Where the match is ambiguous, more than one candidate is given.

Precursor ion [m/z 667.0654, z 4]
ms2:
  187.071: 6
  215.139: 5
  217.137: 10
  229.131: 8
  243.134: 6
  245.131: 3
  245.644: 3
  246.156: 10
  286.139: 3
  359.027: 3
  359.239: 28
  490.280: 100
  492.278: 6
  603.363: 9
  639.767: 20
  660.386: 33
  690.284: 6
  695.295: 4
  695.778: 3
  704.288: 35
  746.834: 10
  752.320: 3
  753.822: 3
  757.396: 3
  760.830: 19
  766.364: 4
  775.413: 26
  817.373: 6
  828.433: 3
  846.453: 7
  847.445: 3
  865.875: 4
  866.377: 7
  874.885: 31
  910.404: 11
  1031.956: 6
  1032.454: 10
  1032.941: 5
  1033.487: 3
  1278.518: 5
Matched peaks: 246.156 y(2), 359.239 y(3), 490.280 y(4), 245.644 y(4)++, 603.363 y(5), 660.386 y(6), 775.413 y(7), 846.453 y(8), 243.134 b(2), 1278.518 b(11), 229.131 y(2)-NH3, 757.396 y(7)-H2O, 828.433 y(8)-H2O, 215.139 a(2), 187.071 internal DA, 217.137 internal IM-CO, 245.131 internal IM, 286.139 internal DGI
Best hit: IENQQGIDNIDEIIDAADGIMIAR and a calcium ion in place of two protons (+37.947 Da), position not fixed by the fragments, low
Neutral mass: 2664.232 Da

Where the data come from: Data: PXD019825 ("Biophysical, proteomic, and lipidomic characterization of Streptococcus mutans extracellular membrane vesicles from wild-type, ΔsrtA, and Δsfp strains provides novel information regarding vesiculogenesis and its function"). The sample derives from Streptococcus mutans serotype C. Recorded for this sample: material: cytoplasmic membrane; medium: Terleckyj defined medium; genotype: srtA deletion. Proteolytic enzyme: trypsin. Analysis was carried out on Q Exactive HF.